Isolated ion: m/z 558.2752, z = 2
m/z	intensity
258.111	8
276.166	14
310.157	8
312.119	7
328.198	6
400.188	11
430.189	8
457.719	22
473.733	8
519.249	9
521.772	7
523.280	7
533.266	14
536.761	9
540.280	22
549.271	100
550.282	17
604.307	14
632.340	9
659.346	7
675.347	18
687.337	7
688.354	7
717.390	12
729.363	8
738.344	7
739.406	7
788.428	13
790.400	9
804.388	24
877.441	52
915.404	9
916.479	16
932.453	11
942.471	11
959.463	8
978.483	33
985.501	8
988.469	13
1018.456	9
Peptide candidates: {"HTSSALGGETR": "99%"}
Mods: none | Chemical formula: C44H74N16O18 | Error: -0.8 ppm | Matched intensity: 38% | Cleavages seen: 6 of 10 | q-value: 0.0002
Peak assignments: 276.166 -> y2 | 519.249 -> y5 | 632.340 -> y6 | 790.400 -> y8 | 877.441 -> y9 | 978.483 -> y10 | 549.271 -> parent-H2O 2+

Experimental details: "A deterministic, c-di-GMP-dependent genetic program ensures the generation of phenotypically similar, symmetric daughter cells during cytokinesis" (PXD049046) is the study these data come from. The material is from Myxococcus xanthus. Cells with biotin 100 µM and cephalexin 35 µg/ml for 4 h; RIPA lysis, streptavidin bead enrichment, on-bead trypsin digest, C18 desalting; nanoLC C18 40 min gradient, Orbitrap Exploris 480, data-dependent acquisition. The sample: material: cells; treatment: biotin 100 µM and cephalexin 35 µg/ml; time: 4 h; medium: 1% CTT liquid medium; extract: streptavidin enrichment of biotinylated proteins, on-bead tryptic digest. Proteolytic enzyme: trypsin. Instrument used: Orbitrap Exploris 480. Fragmentation used: HCD.